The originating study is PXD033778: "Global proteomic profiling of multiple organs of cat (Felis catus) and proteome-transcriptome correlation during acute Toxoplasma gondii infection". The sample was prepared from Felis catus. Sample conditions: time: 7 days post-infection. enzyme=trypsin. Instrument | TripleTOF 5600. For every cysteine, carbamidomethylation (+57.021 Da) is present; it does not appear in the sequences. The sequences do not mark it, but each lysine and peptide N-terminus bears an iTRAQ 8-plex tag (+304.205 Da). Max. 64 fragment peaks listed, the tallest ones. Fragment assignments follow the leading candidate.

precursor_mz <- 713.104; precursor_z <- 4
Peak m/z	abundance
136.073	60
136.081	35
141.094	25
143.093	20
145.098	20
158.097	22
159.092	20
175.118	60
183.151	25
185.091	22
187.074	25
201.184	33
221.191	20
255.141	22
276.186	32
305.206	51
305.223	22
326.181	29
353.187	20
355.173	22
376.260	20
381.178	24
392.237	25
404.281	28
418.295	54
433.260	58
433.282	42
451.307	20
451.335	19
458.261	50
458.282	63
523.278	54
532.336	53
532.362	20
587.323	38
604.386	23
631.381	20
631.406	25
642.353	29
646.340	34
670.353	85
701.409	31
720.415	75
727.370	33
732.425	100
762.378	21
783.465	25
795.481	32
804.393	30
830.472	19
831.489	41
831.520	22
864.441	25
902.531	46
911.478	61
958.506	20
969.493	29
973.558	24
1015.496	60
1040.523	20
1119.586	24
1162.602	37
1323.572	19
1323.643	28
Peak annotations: 175.12 = y1 +R; 727.37 = y7; 969.49 = y11; 1040.52 = y12 +A; 1323.64 = y15 +PGE; 523.28 = b2 +SM; 670.35 = b3 +F; 911.48 = b5 +LQ; 255.14 = y2-NH3; 326.18 = y3-NH3; 642.35 = a3; 381.18 = internal PPGE
Hits:
* SMFLQMGTTAGPPGEAGGGAGPTEAPR | 90%
Modifications: only the fixed ones | Chemical formula: C114[13C]7H193N34[15N]O40S2 | Monoisotopic mass: 2848.3791 Da | Intensity explained: 22% | Bond coverage: 8 of 26 | Protein's organism: Felis catus